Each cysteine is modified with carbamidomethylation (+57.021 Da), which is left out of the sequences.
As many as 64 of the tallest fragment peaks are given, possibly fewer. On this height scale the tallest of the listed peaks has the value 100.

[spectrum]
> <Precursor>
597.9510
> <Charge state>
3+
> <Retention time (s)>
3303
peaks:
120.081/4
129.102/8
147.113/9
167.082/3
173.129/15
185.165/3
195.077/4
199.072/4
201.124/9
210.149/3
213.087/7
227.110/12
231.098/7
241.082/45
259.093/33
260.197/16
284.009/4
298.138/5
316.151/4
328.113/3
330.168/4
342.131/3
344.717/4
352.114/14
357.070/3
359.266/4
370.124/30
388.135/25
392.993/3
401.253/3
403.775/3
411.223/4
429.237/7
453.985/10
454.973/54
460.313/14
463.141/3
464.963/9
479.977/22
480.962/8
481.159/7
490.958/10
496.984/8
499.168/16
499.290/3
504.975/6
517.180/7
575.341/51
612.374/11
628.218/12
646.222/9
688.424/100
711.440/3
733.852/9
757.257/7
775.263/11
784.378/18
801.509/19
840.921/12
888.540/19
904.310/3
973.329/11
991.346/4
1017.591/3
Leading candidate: EEEEEEESILDTVLK
ID confidence: confident
Elemental formula: C75H122N16O34 | Monoisotopic mass: 1790.8309 Da | Precursor mass error: +0.1 ppm | Cleavages seen: 13 of 14 | Species: Homo sapiens | Stretches of unproven order: none
Peak identities:
  129.102 y1-H2O
  147.113 y1
  173.129 internal SI-CO
  201.124 internal SI
  231.098 a2
  241.082 b2-H2O
  259.093 b2
  260.197 y2
  298.138 internal DTV-H2O
  316.151 internal DTV
  330.168 internal ESI
  344.717 y6(2+)
  359.266 y3
  370.124 b3-H2O
  388.135 b3
  429.237 internal SILD
  460.313 y4
  499.168 b4-H2O
  517.180 b4
  575.341 y5
  646.222 b5
  688.424 y6
  757.257 b6-H2O
  775.263 b6
  801.509 y7
  888.540 y8
  904.310 b7
  973.329 b8-H2O
  991.346 b8
  1017.591 y9

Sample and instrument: Organism of origin: Homo sapiens. Dissociation method: HCD.